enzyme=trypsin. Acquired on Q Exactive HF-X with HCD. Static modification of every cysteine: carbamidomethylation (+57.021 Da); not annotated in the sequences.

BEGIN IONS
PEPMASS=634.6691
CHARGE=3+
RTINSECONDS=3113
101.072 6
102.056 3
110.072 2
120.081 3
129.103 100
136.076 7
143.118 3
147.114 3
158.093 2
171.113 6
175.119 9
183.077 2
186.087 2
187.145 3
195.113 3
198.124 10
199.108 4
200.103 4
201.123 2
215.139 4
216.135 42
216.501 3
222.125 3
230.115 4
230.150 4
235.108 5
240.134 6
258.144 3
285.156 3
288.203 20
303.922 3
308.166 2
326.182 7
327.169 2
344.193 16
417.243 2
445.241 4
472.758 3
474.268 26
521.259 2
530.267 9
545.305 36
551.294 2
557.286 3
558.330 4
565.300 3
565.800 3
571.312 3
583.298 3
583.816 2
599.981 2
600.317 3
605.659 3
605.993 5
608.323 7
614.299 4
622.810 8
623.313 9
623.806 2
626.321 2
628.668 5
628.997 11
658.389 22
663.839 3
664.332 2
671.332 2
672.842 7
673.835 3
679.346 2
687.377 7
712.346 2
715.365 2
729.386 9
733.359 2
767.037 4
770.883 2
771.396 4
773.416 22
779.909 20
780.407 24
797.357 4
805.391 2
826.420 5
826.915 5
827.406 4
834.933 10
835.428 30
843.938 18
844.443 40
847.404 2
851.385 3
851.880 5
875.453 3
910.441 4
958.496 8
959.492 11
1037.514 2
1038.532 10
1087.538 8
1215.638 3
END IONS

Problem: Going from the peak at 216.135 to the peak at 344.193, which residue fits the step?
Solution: The difference is 128.058, which corresponds to glutamine (Q), residue mass 128.059.

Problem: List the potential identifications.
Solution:
1) SKQTLEKENADLAGELR: confident

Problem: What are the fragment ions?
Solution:
175.119  y1
288.203  y2
417.243  y3
474.268  y4
545.305  y5
658.389  y6
773.416  y7
958.496  y9
1087.538  y10
1215.638  y11
608.323  y11^2+
672.842  y12^2+
729.386  y13^2+
779.909  y14^2+
843.938  y15^2+
605.659  y16^3+
216.135  b2
344.193  b3
445.241  b4
558.330  b5
472.758  b8^2+
565.300  b10^2+
622.810  b11^2+
679.346  b12^2+
158.093  y1-NH3
663.839  y12-H2O^2+
664.332  y12-NH3^2+
771.396  y14-NH3^2+
834.933  y15-H2O^2+
835.428  y15-NH3^2+
198.124  b2-H2O
199.108  b2-NH3
326.182  b3-H2O
327.169  b3-NH3
521.259  b9-NH3^2+
614.299  b11-NH3^2+
628.668  precursor-H2O^3+
628.997  precursor-NH3^3+
186.087  int NA
187.145  int TL-CO
215.139  int TL
230.115  int QT
230.150  int EK-CO
240.134  int EK-H2O
258.144  int EK
101.072  imm. Q
102.056  imm. E
565.800  b10^2+ isotope
605.993  y16^3+ isotope
623.313  b11^2+ isotope
780.407  y14^2+ isotope